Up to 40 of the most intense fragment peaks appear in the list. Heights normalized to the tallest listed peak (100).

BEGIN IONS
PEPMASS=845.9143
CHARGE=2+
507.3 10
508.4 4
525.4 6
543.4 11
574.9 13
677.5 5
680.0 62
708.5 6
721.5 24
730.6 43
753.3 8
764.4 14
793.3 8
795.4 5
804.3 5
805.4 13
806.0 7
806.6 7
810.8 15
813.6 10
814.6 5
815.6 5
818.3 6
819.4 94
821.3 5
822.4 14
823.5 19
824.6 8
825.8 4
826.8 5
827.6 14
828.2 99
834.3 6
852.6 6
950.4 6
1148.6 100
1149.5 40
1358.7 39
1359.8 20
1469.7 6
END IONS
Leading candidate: (+57.02)-SSTPLPTVSSSAENTR (35%); or other (65%)
Measured neutral mass: 1689.814 Da
Marked peaks:
525.4 → b5-H2O
543.4 → b5
574.9 → y11^2
677.5 → y6
680.0 → y13^2
721.5 → y14-H2O^2
730.6 → y14^2
764.4 → y7
822.4 → b8-H2O
834.3 → y8-NH3
950.4 → y9
1148.6 → y11
1149.5 → y11 isotope
1358.7 → y13
1359.8 → y13 isotope

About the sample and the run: The sample analysed here came from Mus musculus. The sample: strain: Neuro2A; material: cells; extract: anti-FLAG immunoprecipitate, SDS-PAGE separated. Enzyme: trypsin. For these measurements the instrument was LTQ Orbitrap. Fragment masses are of low resolution, good to about 0.5 m/z.